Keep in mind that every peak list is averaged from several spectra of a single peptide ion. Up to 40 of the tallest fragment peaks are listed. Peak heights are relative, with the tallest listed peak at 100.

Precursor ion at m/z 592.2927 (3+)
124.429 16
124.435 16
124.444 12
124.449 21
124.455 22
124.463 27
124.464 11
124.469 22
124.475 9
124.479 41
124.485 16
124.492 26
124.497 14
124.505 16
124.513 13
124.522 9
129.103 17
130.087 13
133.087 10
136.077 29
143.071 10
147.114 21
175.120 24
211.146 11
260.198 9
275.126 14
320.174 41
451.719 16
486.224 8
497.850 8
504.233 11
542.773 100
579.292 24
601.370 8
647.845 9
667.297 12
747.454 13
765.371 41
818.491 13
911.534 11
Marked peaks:
m/z 129.103: y1-18
m/z 130.087: y1-17
m/z 136.077: imm Y
m/z 147.114: y1
m/z 260.198: y2
m/z 275.126: b2
m/z 486.224: b4-18
m/z 504.233: b4
m/z 601.370: y5
m/z 667.297: b5
m/z 911.534: y8-98
Best hit: HHQTYVT(ph)NLNNLIK
How sure: 90%
Other possibilities: HHQTY(ph)VTNLNNLIK (10%)
PTMs: phosphorylation on T7; Calculated monoisotopic mass: 1773.8563 Da; Intensity explained: 20%; Protein: Superoxide dismutase [Fe] (sodB, P0AGD3); Position in protein: 31-44; Residues whose order the peaks leave open: Q3-T4, V6-L9, N10-L12

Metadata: The sample analysed here came from Escherichia coli. The technique used to fragment the peptides was HCD.